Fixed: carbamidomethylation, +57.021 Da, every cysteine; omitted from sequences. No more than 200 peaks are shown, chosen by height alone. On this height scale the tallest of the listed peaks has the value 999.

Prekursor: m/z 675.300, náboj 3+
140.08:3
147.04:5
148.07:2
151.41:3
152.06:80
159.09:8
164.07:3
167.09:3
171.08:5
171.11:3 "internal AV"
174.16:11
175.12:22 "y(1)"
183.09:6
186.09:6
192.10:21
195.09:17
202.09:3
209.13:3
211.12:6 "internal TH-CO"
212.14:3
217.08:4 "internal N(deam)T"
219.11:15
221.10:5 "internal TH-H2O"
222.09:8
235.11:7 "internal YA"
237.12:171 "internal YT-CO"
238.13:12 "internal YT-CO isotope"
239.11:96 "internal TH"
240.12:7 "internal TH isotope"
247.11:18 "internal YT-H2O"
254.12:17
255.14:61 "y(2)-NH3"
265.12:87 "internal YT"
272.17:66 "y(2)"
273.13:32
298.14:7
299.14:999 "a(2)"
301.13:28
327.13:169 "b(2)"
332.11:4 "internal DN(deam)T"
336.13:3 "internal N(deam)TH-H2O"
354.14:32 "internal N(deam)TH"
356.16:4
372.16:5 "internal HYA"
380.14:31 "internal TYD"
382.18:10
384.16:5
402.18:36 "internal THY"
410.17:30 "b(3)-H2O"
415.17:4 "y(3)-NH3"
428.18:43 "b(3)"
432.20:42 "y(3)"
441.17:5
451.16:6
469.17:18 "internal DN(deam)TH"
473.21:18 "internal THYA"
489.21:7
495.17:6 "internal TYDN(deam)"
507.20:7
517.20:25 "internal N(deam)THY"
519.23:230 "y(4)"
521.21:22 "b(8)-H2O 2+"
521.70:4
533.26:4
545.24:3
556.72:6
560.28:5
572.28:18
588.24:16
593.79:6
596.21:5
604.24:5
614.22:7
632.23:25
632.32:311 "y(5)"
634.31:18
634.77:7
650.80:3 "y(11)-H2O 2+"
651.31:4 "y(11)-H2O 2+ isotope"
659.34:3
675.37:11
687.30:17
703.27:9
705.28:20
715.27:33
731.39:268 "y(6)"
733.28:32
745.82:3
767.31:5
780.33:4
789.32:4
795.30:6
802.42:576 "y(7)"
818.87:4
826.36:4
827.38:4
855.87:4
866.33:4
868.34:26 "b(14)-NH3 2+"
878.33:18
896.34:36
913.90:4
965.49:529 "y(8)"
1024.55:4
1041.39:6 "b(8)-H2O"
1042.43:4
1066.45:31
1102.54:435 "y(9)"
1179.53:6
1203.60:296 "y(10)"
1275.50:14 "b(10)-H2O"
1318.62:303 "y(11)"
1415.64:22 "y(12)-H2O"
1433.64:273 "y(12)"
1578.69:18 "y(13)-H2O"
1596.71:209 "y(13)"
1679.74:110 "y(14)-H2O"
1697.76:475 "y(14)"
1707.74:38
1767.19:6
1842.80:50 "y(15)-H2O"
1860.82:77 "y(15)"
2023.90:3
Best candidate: YYTYDN(deam)THYAVISCPR - secure
Explained intensity: 89%; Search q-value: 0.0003; Protein: Candidate secreted effector protein (y62h9a.3, Q9XWT5); Location: 123-138; Precursor neutral mass: 2022.878 Da

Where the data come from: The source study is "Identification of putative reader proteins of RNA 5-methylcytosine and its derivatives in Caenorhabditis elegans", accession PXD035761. Taxonomy: Caenorhabditis elegans. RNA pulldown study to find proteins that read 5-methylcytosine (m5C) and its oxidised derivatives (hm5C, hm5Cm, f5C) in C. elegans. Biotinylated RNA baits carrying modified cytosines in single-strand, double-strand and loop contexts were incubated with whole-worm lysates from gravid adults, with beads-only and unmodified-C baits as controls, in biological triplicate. Sample details: material: whole worm lysate, RNA bait pulldown; time: gravid adult; medium: NGM plates with E. coli HB101. Protein cleavage by trypsin. The experiment used Q Exactive as its mass spectrometer. Note that fragments of known charge are reported as if singly charged.